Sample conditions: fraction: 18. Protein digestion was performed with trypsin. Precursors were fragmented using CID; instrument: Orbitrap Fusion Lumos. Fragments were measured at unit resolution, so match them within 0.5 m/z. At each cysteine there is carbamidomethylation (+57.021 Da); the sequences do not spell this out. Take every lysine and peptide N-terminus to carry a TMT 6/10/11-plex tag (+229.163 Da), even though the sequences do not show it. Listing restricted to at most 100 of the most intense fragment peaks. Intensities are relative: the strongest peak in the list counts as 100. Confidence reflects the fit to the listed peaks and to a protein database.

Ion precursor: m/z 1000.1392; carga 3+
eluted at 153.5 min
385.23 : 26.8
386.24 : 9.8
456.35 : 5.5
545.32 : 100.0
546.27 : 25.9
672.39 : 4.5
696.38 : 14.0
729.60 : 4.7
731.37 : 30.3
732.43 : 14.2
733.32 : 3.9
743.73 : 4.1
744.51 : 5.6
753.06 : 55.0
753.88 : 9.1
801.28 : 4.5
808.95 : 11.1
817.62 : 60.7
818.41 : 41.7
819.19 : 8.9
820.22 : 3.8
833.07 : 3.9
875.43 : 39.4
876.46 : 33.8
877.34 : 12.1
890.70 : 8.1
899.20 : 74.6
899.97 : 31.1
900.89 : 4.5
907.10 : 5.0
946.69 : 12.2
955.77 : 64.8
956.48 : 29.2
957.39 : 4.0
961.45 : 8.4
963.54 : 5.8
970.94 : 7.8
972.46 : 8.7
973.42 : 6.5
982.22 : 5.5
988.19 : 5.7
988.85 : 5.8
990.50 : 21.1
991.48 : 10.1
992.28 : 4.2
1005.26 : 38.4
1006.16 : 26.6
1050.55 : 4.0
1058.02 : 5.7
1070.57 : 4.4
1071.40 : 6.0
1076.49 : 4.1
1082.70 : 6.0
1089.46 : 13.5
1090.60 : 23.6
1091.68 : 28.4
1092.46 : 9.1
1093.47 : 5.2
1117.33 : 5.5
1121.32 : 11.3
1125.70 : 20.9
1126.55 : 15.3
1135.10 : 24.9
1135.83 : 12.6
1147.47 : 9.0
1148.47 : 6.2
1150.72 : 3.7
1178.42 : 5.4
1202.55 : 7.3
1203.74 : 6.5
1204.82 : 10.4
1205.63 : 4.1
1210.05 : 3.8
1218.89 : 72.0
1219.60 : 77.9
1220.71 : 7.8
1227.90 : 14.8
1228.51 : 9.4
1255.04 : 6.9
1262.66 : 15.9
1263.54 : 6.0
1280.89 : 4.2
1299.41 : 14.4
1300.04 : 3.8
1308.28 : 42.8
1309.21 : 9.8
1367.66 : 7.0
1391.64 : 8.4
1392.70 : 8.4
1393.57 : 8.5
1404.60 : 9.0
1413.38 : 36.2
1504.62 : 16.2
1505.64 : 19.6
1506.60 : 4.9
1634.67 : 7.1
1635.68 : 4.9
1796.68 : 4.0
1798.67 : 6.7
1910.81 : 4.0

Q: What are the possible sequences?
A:
  ILSECEDADEIEYLVDGSWCPIR [secure, 99%]

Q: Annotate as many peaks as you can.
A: 545.32 [y4]; 899.20 [b13 2+]; 1218.89 [b19-H2O 2+]; 955.77 [b14 2+]; 817.62 [b12 2+]; 753.06 [b11 2+]; 818.41 [y6]; 875.43 [y7]; 1005.26 [b15 2+]; 731.37 [y5]; 385.23 [y3]; 546.27 [y4 isotope]; 990.50 [y8]; 1125.70 [b18-H2O 2+]; 1504.62 [b11]; 1262.66 [b9]; 1227.90 [b19 2+]; 732.43 [y5 isotope]; 696.38 [b10 2+]; 1089.46 [y9]; 946.69 [b14-H2O 2+]; 991.48 [y8 isotope]; 386.24 [y3 isotope]; 1228.51 [y20 2+]; 1147.47 [b8]; 972.46 [y8-H2O]; 961.45 [b6]; 1392.70 [b10 isotope]; 1391.64 [b10]; 1202.55 [y10]; 1203.74 [y10 isotope]; 1148.47 [b8 isotope]; 1263.54 [b9 isotope]; 456.35 [b2]; 801.28 [y6-NH3]; 672.39 [b4]; 1076.49 [b7]; 1796.68 [b13]

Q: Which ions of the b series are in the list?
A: b2, b4, b6, b7, b8, b9, b10, b11, b12, b13, b14, b15 and b19.

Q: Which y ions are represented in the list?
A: y3, y4, y5, y6, y7, y8, y9, y10 and y20.